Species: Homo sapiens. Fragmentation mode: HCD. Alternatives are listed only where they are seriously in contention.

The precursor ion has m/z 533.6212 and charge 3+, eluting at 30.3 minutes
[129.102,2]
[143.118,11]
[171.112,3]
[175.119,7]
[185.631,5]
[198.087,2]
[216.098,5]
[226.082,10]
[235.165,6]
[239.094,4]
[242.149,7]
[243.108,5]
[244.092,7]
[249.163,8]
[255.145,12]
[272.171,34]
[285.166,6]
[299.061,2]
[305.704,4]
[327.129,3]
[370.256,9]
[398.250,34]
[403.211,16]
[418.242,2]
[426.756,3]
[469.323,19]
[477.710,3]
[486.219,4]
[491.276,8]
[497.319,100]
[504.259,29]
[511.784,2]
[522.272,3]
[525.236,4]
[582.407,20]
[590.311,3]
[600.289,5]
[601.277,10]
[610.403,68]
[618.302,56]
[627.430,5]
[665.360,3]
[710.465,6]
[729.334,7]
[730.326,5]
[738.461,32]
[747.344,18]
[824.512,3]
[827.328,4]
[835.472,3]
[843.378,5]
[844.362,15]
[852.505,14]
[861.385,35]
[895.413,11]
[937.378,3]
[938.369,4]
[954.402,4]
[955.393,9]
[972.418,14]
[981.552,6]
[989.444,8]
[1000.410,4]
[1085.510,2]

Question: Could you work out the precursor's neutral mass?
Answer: It is 1597.842 Da, since (m/z − 1.00728) × 3 gives that value.

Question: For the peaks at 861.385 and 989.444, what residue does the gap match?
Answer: The spacing comes out at 128.059. That corresponds to glutamine (Q), residue mass 128.059.

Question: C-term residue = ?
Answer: Arginine [R].

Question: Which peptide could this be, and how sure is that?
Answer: RQIVIQNENTMPR, 99%

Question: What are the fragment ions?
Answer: 175.119 -> y1, 198.087 -> int NT-H2O, 216.098 -> int NT, 226.082 -> int NE-H2O, 242.149 -> int QI, 243.108 -> int QN, 244.092 -> int NE, 249.163 -> b4²⁺, 255.145 -> y2-NH3, 272.171 -> y2, 285.166 -> b2, 305.704 -> b5²⁺, 370.256 -> a3, 398.250 -> b3, 403.211 -> y3, 418.242 -> b7-NH3²⁺, 426.756 -> b7²⁺, 469.323 -> a4, 486.219 -> y8-H2O²⁺, 491.276 -> b8²⁺, 497.319 -> b4, 504.259 -> y4, 582.407 -> a5, 590.311 -> b10-NH3²⁺, 600.289 -> y5-H2O, 601.277 -> y5-NH3, 610.403 -> b5, 618.302 -> y5, 710.465 -> a6, 729.334 -> y6-H2O, 738.461 -> b6, 747.344 -> y6, 824.512 -> a7, 835.472 -> b7-NH3, 843.378 -> y7-H2O, 844.362 -> y7-NH3, 852.505 -> b7, 861.385 -> y7, 972.418 -> y8-NH3, 981.552 -> b8, 989.444 -> y8, 1085.510 -> y9-NH3

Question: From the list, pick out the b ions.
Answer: b2, b3, b4, b5, b6, b7 and b8.

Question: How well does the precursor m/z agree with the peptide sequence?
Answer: The theoretical m/z is 533.6192, which gives an error of +3.7 ppm.

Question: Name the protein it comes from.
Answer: Fizzy-related protein homolog (FZR1, Q9UM11), residues 11 to 23.

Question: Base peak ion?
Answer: The peak at m/z 497.319 comes from b4, that is, the first 4 residues (RQIV), charge 1+.